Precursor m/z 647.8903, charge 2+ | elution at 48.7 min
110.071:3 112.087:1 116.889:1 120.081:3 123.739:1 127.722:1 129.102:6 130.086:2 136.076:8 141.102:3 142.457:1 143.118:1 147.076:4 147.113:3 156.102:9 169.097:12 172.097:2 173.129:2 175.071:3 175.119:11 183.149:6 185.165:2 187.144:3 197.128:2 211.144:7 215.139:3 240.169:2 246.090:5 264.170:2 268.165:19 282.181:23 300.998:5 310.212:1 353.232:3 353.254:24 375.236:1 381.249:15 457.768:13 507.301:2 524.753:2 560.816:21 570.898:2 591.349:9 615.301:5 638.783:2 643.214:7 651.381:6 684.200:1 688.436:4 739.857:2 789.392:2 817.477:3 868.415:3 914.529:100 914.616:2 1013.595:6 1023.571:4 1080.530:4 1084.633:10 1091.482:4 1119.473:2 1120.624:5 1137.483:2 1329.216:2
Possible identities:
  LPAVPETVLK(+72.02)R: high
Modified residues: lactylation on K10 | Formula: C59H103N15O17 | Monoisotopic mass: 1293.7656 Da | Matched intensity: 64% | Cleavages seen: 8 of 10 | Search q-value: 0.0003 | Observed mass: 1293.766 Da
Annotated peaks: 914.529: y7 | 353.254: a4 | 282.181: b3 | 268.165: internal PAV | 381.249: b4 | 457.768: y7^2 | 169.097: internal PA | 175.119: y1 | 1084.633: y9 | 591.349: y10^2 | 211.144: b2 | 183.149: a2 | 1013.595: y8 | 688.436: y5 | 141.102: internal PA-CO | 817.477: y6 | 264.170: b3-H2O | 197.128: internal VP | 507.301: y8^2 | 375.236: y2 | 112.087: imm(R-NH3)

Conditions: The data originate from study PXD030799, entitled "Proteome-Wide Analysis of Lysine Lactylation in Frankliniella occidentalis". organism=Frankliniella sp. BIOUG14947-G11. Recorded for this sample: material: whole insect; extract: anti-lactyllysine immunoaffinity enrichment. Peptides were generated by digestion with trypsin. The measurements used Q Exactive HF as the mass spectrometer and HCD for fragmentation.